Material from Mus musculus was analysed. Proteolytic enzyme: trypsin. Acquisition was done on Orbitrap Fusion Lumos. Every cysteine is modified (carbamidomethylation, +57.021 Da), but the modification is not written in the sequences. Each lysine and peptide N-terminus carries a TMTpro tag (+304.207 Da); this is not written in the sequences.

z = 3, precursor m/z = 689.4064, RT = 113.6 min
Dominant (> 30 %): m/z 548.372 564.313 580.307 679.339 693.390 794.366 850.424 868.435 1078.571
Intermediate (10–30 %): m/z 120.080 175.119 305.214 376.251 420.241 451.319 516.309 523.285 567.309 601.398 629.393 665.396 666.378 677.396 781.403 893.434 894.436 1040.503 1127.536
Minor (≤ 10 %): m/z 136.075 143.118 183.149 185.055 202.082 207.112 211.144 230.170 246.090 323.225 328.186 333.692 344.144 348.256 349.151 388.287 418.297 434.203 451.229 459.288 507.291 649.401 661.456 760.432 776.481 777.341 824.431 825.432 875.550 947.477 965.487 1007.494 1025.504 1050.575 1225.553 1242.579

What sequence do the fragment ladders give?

The precursor at m/z 689.4064, charge 3+, has a neutral mass of 2065.197 Da.

y ladder, starting at 19.018 for water plus a proton, read from the C-terminus:
y1 451.319: +432.301 = K(+304.21)
y2 548.372: +97.053 = P
y3 661.456: +113.084 = L/I
y4 776.481: +115.025 = D
y5 875.550: +99.069 = V
Delta (MH+ - last y): 1190.65 = a stretch of undetermined residues

b fragments, read from the N-terminus, starting with one proton (1.007):
b1 420.241: +419.234 = possibly D, after taking off the terminal +304.21
b2 567.309: +147.068 = F
b3 666.378: +99.069 = V
b4 781.403: +115.025 = D
b5 868.435: +87.032 = S
b6 965.487: +97.052 = P
b7 1078.571: +113.084 = L/I

Across the two ladders, b 1078.571 to the complement of y 875.550: 113.09 = L/I

Combined: [419.234]FVDSPLLVDLPK. These steps give only the mass of each gap. L is written for L/I.

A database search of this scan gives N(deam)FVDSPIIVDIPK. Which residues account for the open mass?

Gap 419.234 -> (tmtpro)-N(deam) (419.234)
Its calculated mass is 2065.196 Da, and the precursor gives 2065.197.

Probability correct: 99%
Fragment annotation:
mz,ion
548.372,y2
850.424,b5-H2O
868.435,b5
1078.571,b7
781.403,b4
451.319,y1
120.080,imm F
567.309,b2
420.241,b1
305.214,intact tag
666.378,b3
947.477,b6-H2O
965.487,b6
1050.575,a7
661.456,y3
328.186,internal-IVD
776.481,y4
875.550,y5